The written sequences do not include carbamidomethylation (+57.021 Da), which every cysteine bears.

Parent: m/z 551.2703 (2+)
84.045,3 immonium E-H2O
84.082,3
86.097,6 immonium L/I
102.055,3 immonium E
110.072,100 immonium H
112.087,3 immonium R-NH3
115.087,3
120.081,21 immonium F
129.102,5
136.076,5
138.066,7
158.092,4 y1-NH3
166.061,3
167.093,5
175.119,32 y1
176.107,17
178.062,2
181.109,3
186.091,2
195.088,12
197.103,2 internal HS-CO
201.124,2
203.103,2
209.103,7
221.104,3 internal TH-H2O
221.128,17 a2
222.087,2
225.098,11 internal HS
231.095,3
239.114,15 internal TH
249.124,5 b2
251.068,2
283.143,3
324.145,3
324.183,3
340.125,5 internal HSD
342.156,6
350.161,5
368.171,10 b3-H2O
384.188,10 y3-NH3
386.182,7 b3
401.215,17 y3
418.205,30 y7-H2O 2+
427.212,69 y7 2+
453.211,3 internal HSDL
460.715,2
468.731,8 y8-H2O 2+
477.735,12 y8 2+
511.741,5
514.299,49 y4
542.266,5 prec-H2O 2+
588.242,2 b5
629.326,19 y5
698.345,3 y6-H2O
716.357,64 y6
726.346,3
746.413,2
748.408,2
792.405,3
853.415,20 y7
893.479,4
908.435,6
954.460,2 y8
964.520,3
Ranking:
#1 FTHSDLPER	99%
PTMs: none | Formula: C48H72N14O16 | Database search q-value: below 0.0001 | From protein: Antibiotic biosynthesis protein (MXAN_3488, Q1D6P0) | Protein positions: 285-293 | Order not shown by the fragments: P7-E8

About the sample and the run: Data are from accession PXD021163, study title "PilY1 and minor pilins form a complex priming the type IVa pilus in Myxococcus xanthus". Source organism: Myxococcus xanthus DK 1622. Conditions of this sample: strain: DK1622 derivative. The protease here was trypsin. Mass spectrometer: Q Exactive.